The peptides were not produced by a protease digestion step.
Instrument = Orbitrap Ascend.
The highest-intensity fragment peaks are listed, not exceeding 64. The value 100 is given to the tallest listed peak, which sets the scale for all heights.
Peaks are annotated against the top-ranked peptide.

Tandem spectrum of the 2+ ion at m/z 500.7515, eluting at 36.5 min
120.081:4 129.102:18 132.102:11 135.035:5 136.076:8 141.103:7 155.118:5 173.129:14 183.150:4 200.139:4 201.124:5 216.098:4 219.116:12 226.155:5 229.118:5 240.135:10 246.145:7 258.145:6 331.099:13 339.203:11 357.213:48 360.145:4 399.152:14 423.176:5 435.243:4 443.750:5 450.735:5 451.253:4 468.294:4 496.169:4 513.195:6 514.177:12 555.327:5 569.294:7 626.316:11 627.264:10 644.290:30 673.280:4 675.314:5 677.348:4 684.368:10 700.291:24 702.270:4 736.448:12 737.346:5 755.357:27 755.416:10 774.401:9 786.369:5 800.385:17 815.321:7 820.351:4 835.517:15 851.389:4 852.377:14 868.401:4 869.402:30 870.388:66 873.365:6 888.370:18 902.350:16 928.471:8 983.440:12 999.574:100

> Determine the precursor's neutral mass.
999.488 Da = 2 × (m/z − 1.00728).

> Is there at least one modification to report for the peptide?
No, there is none to report.

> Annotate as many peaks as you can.
132.102 y1 +L, 246.145 y2 +N, 644.290 y6, 258.145 b2 +KE, 357.213 b3 +V, 569.294 b5 +PD, 626.316 b6 +G, 755.357 b7 +E, 869.402 b8 +N, 229.118 y2-NH3, 627.264 y6-NH3, 240.135 b2-H2O, 339.203 b3-H2O, 737.346 b7-H2O, 851.389 b8-H2O, 852.377 b8-NH3, 399.152 int. PDGE, 513.195 int. PDGEN

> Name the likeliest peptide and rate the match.
- KEVPDGENL	99%

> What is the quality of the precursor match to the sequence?
By calculation the m/z is 500.7509, which means an error of +1.2 ppm.